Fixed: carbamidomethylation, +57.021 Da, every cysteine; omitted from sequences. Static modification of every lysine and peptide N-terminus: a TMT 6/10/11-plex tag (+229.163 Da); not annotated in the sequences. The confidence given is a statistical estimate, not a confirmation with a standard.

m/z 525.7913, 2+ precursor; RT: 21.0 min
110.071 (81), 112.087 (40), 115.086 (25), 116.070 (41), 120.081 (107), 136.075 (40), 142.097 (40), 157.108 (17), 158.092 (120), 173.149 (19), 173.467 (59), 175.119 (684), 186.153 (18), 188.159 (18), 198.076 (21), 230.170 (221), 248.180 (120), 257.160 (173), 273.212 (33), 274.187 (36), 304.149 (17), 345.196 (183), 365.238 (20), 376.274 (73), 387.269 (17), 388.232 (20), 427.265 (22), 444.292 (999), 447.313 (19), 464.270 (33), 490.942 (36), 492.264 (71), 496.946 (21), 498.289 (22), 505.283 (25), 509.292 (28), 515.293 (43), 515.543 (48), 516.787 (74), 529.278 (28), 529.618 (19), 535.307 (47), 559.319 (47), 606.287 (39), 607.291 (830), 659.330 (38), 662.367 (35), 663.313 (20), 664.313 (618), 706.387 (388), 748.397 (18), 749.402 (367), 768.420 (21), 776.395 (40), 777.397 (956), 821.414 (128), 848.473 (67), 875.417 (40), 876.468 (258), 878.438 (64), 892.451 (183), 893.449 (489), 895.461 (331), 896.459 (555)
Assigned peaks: 112.087 (immonium R-NH3) | 120.081 (immonium F) | 157.108 (y1-H2O) | 158.092 (y1-NH3) | 175.119 (y1) | 230.170 (whole tag) | 257.160 (y2-NH3) | 274.187 (y2) | 345.196 (b1) | 387.269 (y3) | 427.265 (y4-NH3) | 444.292 (y4) | 464.270 (a2) | 492.264 (b2) | 516.787 (precursor-H2O++) | 559.319 (y5) | 607.291 (b3) | 664.313 (b4) | 706.387 (y6) | 749.402 (a5) | 777.397 (b5) | 848.473 (a6) | 876.468 (b6)
ID: DFN(+0.98)GLVR - firm
Molecular formula: C44[13C]4H76N11[15N]O14 | Cleavages seen: 6 of 6 | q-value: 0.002 | Protein's organism: Chaetomium thermophilum | Residues whose order the peaks leave open: none

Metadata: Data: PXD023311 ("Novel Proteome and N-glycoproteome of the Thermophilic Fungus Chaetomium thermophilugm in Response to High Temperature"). Taxonomy: Thermochaetoides thermophila. Sample conditions: strain: CGMCC 3.17990; material: mycelium; medium: CCM medium; time: 3 days growth; temperature: 30, 50 and 55 °C mixed in one TMT set; fraction: 13. Digestion of the proteins employed trypsin. Measured on Q Exactive Plus (HCD).